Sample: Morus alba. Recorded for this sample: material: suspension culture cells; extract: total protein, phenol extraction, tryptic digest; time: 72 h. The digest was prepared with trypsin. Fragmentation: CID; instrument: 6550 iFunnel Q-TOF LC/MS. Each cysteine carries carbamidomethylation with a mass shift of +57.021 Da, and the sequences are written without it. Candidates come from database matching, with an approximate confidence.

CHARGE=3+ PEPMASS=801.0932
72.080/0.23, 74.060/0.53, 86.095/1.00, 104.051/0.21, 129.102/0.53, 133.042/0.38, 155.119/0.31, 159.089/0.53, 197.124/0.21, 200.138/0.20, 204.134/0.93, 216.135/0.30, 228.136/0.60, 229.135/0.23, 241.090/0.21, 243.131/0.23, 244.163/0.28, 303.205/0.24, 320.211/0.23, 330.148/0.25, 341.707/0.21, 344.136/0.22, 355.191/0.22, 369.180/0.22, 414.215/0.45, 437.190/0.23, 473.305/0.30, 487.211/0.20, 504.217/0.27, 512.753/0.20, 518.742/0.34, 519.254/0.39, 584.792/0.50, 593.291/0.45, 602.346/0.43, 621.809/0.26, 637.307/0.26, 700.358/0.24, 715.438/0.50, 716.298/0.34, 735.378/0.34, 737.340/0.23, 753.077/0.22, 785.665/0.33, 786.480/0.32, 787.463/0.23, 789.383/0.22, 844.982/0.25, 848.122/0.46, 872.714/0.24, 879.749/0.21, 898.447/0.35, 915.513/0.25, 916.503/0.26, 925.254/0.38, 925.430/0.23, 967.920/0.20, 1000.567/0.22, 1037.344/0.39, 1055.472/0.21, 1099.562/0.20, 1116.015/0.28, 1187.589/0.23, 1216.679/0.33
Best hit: NIWANDLASSLSTLEALEGIVGK [firm]
Chemical formula: C106H173N27O36
Theoretical neutral mass: 2400.2537 Da
Precursor error: +1.7 ppm
Intensity explained: 39%
Bonds covered: 12 of 22
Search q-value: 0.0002
Precursor neutral mass: 2400.258 Da
Order not fixed by the main ion series: N1-I2, A4-A8, S9-L11, S12-L14, G19-I20
Fragment matches:
m/z 72.08: imm(V)
m/z 74.06: y1^2
m/z 86.10: imm(L/I)
m/z 129.10: y1-H2O
m/z 159.09: imm(W)
m/z 200.14: a2
m/z 204.13: y2
m/z 228.14: b2
m/z 303.21: y3
m/z 414.22: b3
m/z 473.31: y5
m/z 602.35: y6
m/z 715.44: y7
m/z 786.48: y8
m/z 898.45: b8
m/z 915.51: y9
m/z 1055.47: b10-NH3
m/z 1216.68: y12